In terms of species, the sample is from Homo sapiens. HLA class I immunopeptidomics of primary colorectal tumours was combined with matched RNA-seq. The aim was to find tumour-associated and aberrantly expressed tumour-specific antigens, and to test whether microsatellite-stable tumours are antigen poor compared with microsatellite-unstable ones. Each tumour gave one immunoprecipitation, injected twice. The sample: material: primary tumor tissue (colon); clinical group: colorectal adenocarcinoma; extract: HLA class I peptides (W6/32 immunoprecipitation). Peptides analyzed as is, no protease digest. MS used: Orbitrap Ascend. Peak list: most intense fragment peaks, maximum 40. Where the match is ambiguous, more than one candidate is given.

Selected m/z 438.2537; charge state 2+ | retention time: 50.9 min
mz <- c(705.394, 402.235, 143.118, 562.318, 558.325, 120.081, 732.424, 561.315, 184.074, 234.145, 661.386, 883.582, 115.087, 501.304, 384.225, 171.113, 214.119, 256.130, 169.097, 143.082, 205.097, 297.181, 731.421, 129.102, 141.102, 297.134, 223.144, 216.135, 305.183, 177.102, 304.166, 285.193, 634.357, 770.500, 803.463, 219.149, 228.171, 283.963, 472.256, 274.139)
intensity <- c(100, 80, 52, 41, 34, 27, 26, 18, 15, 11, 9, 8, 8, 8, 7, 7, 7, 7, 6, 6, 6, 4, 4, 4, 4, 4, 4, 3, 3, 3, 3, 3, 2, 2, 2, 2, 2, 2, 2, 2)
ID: AVFGVPASK (0.99)
Calculated monoisotopic mass: 874.4913 Da
Share of listed intensity explained: 68%
Protein match: AP2-associated protein kinase 1 (AAK1, Q2M2I8)
Organism: Homo sapiens
Neutral mass: 874.493 Da
Order taken from the database: A1-V2, S8-K9
Identified fragments: y7 = 705.39; y4 = 402.24; a2 = 143.12; y6 = 558.33; immonium F = 120.08; y2 = 234.15; y5 = 501.30; y4-H2O = 384.23; b2 = 171.11; internal PAS = 256.13; internal PA = 169.10; internal FG = 205.10; y1-H2O = 129.10; internal PA-CO = 141.10; y2-H2O = 216.14; y3 = 305.18; internal FG-CO = 177.10; internal VFG = 304.17